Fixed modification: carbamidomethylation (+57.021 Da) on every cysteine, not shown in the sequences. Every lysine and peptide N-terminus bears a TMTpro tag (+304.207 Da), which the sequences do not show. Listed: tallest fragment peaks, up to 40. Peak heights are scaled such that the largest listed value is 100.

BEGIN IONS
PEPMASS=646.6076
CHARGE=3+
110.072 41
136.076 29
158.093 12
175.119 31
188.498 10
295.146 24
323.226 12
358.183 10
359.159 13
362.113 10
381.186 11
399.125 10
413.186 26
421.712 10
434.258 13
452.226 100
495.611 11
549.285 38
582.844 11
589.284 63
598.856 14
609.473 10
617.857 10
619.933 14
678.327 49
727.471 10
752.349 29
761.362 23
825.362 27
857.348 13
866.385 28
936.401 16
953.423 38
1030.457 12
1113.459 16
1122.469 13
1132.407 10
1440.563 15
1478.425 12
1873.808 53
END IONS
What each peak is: 110.072 is immonium H, 136.076 is immonium Y, 158.093 is y1-NH3, 175.119 is y1, 295.146 is y5++, 362.113 is int. CSN, 434.258 is b1, 452.226 is y4, 549.285 is b2, 589.284 is y5, 678.327 is b3, 752.349 is y6, 761.362 is b4-CH4SO, 825.362 is b4, 866.385 is y7, 936.401 is y8-NH3, 953.423 is y8, 1113.459 is y9, 1122.469 is b7-CH4SO, 1440.563 is y12-CH4SO
Peptide: EDEM[+15.9949]CSNYHGGYR [very strong]
Chemical formula: C73[13C]7H117N21[15N]2O29S2; Bond coverage: 10 of 12; Measured neutral mass: 1936.801 Da; Residues whose order the peaks leave open: G10-Y12

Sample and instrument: The analysed material came from Python bivittatus. Sample conditions: material: heart ventricle tissue; mixed: pooled feeding timepoints (TMT multiplex). The proteins underwent trypsin digestion. The instrument in this experiment was Q Exactive HF-X. Note that fragments of known charge are reported as if singly charged.